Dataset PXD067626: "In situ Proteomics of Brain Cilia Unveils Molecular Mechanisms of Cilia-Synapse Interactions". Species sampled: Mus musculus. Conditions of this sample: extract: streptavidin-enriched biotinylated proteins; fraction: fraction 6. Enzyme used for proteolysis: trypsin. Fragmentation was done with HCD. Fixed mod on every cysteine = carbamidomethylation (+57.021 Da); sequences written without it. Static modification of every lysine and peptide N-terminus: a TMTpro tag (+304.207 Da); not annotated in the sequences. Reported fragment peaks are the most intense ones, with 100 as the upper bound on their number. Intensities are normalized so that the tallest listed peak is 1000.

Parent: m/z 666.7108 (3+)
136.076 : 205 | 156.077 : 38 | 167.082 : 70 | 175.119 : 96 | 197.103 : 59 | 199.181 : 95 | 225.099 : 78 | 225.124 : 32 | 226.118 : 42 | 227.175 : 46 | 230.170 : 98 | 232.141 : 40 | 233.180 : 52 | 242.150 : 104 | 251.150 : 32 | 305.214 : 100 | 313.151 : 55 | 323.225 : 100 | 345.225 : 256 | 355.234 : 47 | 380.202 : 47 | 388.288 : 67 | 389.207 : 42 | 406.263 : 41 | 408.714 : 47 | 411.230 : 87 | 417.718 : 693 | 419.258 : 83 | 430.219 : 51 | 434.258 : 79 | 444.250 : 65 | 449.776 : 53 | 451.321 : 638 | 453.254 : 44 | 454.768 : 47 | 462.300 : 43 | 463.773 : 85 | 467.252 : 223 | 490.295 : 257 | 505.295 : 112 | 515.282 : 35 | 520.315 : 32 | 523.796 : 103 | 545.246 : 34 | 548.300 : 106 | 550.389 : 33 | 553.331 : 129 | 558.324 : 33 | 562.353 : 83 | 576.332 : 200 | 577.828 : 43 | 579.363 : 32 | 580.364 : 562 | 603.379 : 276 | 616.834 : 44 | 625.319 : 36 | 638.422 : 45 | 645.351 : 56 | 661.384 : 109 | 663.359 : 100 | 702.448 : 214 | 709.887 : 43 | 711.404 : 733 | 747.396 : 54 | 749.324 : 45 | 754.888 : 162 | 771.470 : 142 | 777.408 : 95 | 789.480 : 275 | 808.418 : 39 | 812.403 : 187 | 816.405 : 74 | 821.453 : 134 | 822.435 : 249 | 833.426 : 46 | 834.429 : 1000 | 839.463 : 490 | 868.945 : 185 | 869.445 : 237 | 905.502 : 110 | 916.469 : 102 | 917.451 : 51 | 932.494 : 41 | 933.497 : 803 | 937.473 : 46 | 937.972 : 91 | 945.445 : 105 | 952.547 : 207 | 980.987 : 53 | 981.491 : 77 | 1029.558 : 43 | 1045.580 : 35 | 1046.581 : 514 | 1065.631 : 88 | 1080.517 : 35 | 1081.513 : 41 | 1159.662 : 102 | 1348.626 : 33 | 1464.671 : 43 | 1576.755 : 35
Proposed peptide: EAASNGVLIQMEK
Estimated probability: 0.99
Formula: C74[13C]14H150N18[15N]4O27S | Calculated monoisotopic mass: 1997.1113 Da | Intensity explained: 52% | Cleavages seen: 12 of 12 | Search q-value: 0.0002 | Protein match: Cerebellin-1 (Cbln1, Q9R171) | Residues: 151-163 | Organism: Mus musculus | Measured neutral mass: 1997.111 Da | Stretches of unproven order: none
Ions assigned: int. LI-CO 199.181 | int. LI 227.175 | int. IQ 242.150 | intact tag 305.214 | int. LIQ 355.234 | a1 406.263 | y4-H2O^2+ 411.230 | b1 434.258 | y1 451.321 | b2 505.295 | b3-H2O 558.324 | y2-H2O 562.353 | b3 576.332 | y2 580.364 | b4-H2O 645.351 | b4 663.359 | y3 711.404 | b5 777.408 | y4-H2O 821.453 | y4-NH3 822.435 | b6 834.429 | y4 839.463 | a7 905.502 | b7-NH3 916.469 | b7 933.497 | y5 952.547 | b8-NH3 1029.558 | b8 1046.581 | y6 1065.631 | b9 1159.662